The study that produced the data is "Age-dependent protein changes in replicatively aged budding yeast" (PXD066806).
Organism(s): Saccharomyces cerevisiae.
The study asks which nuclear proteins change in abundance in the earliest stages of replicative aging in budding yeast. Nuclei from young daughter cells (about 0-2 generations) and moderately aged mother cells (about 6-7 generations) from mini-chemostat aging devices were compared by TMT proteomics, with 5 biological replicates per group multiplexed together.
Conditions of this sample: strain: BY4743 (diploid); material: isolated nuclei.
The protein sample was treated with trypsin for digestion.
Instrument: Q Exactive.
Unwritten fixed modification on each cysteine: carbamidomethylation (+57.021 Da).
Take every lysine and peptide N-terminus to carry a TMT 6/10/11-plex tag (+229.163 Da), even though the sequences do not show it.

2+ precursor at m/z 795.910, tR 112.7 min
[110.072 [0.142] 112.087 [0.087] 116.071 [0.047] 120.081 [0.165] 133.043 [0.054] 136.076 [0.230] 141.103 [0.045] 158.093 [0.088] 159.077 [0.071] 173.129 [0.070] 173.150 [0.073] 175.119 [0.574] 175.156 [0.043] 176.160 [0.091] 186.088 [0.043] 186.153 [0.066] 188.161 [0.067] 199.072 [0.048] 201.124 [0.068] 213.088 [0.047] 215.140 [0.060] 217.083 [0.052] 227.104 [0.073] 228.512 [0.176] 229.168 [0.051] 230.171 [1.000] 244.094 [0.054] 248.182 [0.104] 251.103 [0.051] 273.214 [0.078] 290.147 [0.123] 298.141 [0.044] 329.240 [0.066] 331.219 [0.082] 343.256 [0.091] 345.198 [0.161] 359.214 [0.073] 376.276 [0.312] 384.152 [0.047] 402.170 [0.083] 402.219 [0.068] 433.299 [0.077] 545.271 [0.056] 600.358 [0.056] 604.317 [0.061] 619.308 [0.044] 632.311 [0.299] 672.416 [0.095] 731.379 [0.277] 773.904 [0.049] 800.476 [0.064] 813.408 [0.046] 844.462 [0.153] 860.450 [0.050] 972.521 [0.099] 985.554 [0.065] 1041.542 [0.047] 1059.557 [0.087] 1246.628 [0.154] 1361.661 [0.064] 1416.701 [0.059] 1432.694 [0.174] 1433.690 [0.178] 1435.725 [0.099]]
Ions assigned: y_1 +R = 175.119, y_2 +D = 290.147, y_5 +SIE = 619.308, y_7 +LQ = 860.450, y_11 = 1246.628, b_1 +D = 345.198, b_2 +G = 402.219, b_4 +TE = 632.311, b_5 +V = 731.379, b_6 +L = 844.462, b_7 +Q = 972.521, b_8 +S = 1059.557, b_11 +IED = 1416.701, y_1-NH3 = 158.093, b_8-H2O = 1041.542, a_4 = 604.317, R-NH3 immonium = 112.087, tag ion = 230.171
Candidate peptides:
  DGTEVLQSIEDR - 0.99
Modifications: only the fixed ones
Formula: C63[13C]4H112N17[15N]O26
Calculated monoisotopic mass: 1589.8100 Da
Share of listed intensity explained: 47%
Cleavages seen: 9 of 11
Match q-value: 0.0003
Species: Saccharomyces cerevisiae
Measured neutral mass: 1589.805 Da
Order taken from the database: T3-E4, I9-E10